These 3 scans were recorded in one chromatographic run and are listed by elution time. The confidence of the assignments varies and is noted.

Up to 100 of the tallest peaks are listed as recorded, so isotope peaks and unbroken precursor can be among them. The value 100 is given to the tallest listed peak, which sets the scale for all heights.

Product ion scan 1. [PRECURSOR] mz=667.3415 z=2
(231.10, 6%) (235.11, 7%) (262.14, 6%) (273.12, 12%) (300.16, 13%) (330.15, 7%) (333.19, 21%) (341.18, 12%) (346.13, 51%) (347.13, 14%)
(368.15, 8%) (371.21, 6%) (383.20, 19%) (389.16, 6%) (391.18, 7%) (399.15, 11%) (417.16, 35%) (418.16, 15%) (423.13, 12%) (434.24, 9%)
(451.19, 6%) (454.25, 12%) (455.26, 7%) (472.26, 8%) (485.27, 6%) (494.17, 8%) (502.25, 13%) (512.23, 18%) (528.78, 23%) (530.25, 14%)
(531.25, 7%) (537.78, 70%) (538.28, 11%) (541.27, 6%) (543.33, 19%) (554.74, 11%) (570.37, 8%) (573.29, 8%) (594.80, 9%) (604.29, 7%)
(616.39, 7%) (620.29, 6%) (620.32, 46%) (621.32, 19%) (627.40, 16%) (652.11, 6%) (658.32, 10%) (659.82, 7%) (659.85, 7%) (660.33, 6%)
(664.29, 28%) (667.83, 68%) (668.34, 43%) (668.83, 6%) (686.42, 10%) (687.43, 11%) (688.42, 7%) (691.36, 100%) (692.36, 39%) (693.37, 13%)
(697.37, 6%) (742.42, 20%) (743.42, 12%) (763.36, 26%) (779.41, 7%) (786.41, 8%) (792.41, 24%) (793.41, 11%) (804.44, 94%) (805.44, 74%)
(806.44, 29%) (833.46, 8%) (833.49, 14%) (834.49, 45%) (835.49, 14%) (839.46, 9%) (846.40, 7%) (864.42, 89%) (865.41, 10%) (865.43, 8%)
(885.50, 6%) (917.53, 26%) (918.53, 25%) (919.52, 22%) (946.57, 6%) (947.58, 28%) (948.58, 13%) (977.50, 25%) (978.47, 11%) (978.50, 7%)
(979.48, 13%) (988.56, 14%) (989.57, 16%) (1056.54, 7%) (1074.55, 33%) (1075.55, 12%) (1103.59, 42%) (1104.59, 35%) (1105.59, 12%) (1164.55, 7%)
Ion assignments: b2 (231.10), DAL internal (300.16), y2 (333.19), b3 (346.13), b3 iso1 (347.13), IAW internal (371.21), a4 (389.16), b4-H2O (399.15), b4 (417.16), b4 iso1 (418.16), y3 (434.24), IAWT internal (472.26), a5 (502.25), b5-H2O (512.23), b5 (530.25), b5 iso1 (531.25), y4 (620.32), y4 iso1 (621.32), y5 (691.36), y5 iso1 (692.36), y5 iso2 (693.37), y6 (804.44), y6 iso1 (805.44), y6 iso2 (806.44), y7 (917.53), y7 iso1 (918.53), y8 (988.56), y9 (1103.59), y9 iso1 (1104.59), y9 iso2 (1105.59)
Peptide matches:
1. SE[Methyl]DALIAWTWK, probability 85%
Chemical formula: C63H92N14O18
Monoisotopic mass: 1332.6714 Da
Bonds covered: 8 of 10
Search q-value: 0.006

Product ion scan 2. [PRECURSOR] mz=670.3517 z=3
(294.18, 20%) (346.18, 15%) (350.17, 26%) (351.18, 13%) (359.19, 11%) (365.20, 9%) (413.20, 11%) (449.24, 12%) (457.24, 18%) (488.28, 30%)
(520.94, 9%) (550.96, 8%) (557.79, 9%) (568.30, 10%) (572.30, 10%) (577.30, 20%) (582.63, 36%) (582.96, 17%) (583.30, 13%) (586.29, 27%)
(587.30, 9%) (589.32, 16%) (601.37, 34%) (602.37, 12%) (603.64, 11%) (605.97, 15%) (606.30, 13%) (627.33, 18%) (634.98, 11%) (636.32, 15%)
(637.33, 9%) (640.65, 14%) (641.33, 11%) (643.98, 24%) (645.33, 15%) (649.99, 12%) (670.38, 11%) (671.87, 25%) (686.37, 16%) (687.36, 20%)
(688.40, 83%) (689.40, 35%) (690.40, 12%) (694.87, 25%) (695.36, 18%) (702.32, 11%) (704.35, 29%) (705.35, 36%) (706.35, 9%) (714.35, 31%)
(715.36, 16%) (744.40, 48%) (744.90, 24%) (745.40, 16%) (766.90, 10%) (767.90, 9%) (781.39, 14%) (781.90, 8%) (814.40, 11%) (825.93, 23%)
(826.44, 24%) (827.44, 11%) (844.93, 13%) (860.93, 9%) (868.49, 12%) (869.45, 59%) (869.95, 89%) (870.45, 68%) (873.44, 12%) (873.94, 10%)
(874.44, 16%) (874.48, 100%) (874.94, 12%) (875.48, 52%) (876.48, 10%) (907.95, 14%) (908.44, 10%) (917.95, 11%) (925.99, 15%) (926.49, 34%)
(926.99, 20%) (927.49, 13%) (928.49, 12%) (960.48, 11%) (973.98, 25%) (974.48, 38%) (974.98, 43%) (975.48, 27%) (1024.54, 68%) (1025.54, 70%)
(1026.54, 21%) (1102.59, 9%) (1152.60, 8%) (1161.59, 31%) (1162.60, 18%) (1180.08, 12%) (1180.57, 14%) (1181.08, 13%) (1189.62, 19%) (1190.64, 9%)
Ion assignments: no assignments
Peptide matches: unknown

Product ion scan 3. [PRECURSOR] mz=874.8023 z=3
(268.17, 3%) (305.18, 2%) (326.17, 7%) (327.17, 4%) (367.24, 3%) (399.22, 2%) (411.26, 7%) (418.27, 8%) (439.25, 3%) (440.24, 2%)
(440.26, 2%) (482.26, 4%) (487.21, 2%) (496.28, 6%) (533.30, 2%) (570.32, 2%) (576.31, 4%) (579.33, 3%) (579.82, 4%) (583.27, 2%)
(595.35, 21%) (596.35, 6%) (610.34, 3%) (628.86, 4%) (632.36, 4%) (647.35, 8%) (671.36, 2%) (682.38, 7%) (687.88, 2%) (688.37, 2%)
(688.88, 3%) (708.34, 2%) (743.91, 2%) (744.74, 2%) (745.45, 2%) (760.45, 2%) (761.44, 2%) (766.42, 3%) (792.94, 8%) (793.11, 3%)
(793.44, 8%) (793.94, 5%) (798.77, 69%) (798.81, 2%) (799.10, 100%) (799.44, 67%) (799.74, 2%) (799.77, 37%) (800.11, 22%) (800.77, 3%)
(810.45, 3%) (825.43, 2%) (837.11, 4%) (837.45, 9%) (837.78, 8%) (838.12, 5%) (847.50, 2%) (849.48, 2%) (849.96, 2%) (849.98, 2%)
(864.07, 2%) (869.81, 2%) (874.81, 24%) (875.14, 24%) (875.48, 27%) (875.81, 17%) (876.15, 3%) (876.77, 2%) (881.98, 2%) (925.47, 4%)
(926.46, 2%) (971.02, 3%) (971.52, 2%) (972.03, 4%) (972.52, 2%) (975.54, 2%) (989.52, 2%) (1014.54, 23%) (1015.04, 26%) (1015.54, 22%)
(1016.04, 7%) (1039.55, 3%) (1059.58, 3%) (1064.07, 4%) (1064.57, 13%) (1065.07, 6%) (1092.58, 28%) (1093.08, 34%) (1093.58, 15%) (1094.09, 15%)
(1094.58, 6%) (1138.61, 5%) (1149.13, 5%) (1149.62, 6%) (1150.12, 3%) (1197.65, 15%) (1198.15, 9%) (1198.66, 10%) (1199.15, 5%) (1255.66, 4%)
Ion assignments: no assignments
Peptide matches: unknown

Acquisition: Taxon: Adineta vaga. Experimental condition: material: whole animal soluble protein extract. Proteolysis: trypsin. What were the spectra measured on? timsTOF Pro.